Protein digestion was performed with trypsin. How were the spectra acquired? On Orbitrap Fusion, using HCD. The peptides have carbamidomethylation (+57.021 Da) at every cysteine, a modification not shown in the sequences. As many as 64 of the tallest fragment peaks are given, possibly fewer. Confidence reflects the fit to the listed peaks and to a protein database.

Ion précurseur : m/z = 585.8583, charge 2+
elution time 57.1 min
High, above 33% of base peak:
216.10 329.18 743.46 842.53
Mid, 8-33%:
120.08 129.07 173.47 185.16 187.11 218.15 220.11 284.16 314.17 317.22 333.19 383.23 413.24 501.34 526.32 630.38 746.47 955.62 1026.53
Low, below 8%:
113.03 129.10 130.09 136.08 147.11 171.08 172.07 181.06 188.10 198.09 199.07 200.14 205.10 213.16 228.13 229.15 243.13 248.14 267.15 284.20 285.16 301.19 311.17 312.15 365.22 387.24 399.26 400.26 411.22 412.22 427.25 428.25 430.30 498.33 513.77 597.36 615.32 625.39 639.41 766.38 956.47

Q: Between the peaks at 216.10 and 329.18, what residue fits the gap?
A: Gap: 113.08 | Match: leucine or isoleucine (L/I) | Residue mass: 113.08

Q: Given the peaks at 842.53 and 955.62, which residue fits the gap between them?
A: The peaks are 113.09 apart, matching leucine or isoleucine (L/I) with residue mass 113.08.

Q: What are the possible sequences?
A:
* TNLVLEAIVAK (prob. 99%)

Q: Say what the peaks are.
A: 129.10: y1-H2O | 130.09: y1-NH3 | 147.11: y1 | 185.16: LV-CO internal | 188.10: a2 | 198.09: b2-H2O | 199.07: b2-NH3 | 200.14: y2-H2O | 213.16: LV internal | 216.10: b2 | 218.15: y2 | 228.13: NL internal | 243.13: LE internal | 284.20: AIV internal | 301.19: a3 | 311.17: b3-H2O | 312.15: b3-NH3 | 314.17: LEA internal | 317.22: y3 | 329.18: b3 | 400.26: a4 | 411.22: b4-NH3 | 413.24: VLEA internal | 427.25: LEAI internal | 428.25: b4 | 430.30: y4 | 501.34: y5 | 526.32: y10-H2O^2+ | 630.38: y6 | 743.46: y7 | 842.53: y8 | 955.62: y9

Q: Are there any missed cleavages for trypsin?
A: No missed cleavages.

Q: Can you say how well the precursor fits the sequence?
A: A theoretical m/z of 585.8583 puts the error at +0.1 ppm.

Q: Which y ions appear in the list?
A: y1, y2, y3, y4, y5, y6, y7, y8 and y9.